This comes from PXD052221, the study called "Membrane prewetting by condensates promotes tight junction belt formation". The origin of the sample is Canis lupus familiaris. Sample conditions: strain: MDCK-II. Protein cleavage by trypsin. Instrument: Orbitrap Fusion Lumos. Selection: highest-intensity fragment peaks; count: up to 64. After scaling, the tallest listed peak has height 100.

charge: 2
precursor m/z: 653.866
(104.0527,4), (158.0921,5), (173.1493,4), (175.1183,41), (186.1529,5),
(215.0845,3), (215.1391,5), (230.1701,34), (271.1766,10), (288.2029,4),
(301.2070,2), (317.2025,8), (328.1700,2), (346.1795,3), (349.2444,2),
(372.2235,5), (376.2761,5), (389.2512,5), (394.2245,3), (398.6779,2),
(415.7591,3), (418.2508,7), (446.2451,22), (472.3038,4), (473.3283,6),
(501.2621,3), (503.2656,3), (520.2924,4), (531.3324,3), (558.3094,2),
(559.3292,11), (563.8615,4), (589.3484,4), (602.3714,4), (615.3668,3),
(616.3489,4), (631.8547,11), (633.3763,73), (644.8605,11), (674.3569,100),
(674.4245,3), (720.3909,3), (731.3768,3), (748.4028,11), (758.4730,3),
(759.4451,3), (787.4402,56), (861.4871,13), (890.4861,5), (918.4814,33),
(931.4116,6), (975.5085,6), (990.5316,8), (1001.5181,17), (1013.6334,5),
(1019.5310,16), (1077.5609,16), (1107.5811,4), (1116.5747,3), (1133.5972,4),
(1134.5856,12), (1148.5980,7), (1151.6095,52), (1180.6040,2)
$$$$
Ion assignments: {"175.1183": "y1+ +R", "288.2029": "y2+ +I", "389.2512": "y3+ +T", "520.2924": "y4+ +M", "633.3763": "y5+ +L", "748.4028": "y6+ +D", "861.4871": "y7+ +I", "990.5316": "y8+ +E", "317.2025": "b1+ +[TMT6plex]-S", "446.2451": "b2+ +E", "559.3292": "b3+ +I", "674.3569": "b4+ +D", "787.4402": "b5+ +L", "918.4814": "b6+ +M", "1019.5310": "b7+ +T", "158.0921": "y1-NH3+", "271.1766": "y2-NH3+", "372.2235": "y3-NH3+", "503.2656": "y4-NH3+", "615.3668": "y5-H2O+", "616.3489": "y5-NH3+", "731.3768": "y6-NH3+", "1001.5181": "b7-H2O+", "418.2508": "a2+", "531.3324": "a3+", "759.4451": "a5+", "890.4861": "a6+", "644.8605": "parent-H2O++", "215.1391": "internal-TI", "328.1700": "internal-LMT-H2O", "346.1795": "internal-LMT", "104.0527": "imm. M", "230.1701": "tag ion"}
Best candidate: [TMT6plex]-SEIDLMTIR (confidence 0.99)
Calculated mass: 1305.7165 Da
Matched intensity: 74%
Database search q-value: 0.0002
Source protein: Annexin A10 (ANXA10, A0A8C0RZ82)
Protein positions: 278-286
Species: Canis lupus
Measured neutral mass: 1305.717 Da
Order not fixed by the main ion series: none